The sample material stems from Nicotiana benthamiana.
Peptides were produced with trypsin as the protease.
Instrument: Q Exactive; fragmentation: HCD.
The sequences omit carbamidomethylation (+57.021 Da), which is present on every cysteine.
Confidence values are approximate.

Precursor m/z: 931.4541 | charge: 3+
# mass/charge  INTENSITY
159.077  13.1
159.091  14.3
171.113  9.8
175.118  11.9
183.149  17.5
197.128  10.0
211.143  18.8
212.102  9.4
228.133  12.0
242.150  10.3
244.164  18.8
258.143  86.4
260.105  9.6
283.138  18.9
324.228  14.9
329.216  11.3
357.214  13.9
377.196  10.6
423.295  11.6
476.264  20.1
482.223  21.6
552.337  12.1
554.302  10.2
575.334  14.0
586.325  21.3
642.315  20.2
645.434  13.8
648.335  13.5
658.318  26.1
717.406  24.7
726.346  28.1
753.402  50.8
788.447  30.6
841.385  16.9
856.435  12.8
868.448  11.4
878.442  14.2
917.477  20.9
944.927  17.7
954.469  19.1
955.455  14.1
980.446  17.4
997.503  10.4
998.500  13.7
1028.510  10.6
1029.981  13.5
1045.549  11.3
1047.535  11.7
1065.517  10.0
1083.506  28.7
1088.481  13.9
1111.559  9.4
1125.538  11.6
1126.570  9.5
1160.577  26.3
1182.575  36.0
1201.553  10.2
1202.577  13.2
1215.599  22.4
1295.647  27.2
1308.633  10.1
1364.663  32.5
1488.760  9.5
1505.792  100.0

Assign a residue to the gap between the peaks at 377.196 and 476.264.
Measured gap 99.068 versus residue mass 99.068: a match to valine (V).

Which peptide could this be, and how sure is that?
WVDAAVSTEELVQGFDQEAAAVVMAR
Estimated probability: 0.99
Other possibilities: n/a

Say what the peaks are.
| m/z | ion |
|---|---|
| 159.091 | W immonium |
| 175.118 | y1 |
| 242.150 | internal AAV |
| 258.143 | internal AVS |
| 377.196 | y3 |
| 476.264 | y4 |
| 575.334 | y5 |
| 642.315 | b6 |
| 717.406 | y7 |
| 788.447 | y8 |
| 917.477 | y9 |
| 1028.510 | y10-NH3 |
| 1045.549 | y10 |
| 1088.481 | b10 |
| 1125.538 | y21^2 |
| 1160.577 | y11 |
| 1201.553 | b11 |
| 1364.663 | y13 |

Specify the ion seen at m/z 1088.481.
Peak at m/z 1088.481, assigned b10: the first 10 residues (WVDAAVSTEE), charge 1+.

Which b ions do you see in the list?
b6, b10 and b11.